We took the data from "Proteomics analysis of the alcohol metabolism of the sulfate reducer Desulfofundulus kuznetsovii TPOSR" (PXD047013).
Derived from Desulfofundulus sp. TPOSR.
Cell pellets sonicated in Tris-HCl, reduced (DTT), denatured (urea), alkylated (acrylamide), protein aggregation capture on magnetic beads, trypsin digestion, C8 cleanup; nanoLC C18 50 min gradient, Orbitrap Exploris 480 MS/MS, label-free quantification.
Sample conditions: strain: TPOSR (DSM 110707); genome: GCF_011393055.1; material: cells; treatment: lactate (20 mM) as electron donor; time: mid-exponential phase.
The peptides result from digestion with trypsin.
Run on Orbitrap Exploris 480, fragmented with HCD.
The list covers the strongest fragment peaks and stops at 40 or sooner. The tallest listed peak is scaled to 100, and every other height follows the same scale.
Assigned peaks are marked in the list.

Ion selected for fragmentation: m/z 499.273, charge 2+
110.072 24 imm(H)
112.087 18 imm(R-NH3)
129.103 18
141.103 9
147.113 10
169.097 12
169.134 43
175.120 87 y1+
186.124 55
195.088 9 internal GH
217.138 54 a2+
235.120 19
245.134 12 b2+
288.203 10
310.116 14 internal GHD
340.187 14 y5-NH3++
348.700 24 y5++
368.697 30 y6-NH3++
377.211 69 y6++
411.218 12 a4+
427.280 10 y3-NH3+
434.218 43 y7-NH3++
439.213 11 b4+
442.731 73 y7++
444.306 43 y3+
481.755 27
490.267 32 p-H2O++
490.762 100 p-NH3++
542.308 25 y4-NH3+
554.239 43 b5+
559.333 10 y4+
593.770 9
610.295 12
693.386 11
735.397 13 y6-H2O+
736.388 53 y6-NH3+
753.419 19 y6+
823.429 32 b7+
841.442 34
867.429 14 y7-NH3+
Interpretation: LMGHDLRR
Conf.: 0.99
Other candidates: none close
PTMs: none
Monoisotopic mass: 996.5287 Da
Bond coverage: 6 of 7
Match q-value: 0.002
Measured neutral mass: 996.531 Da
Order taken from the database: L6-R7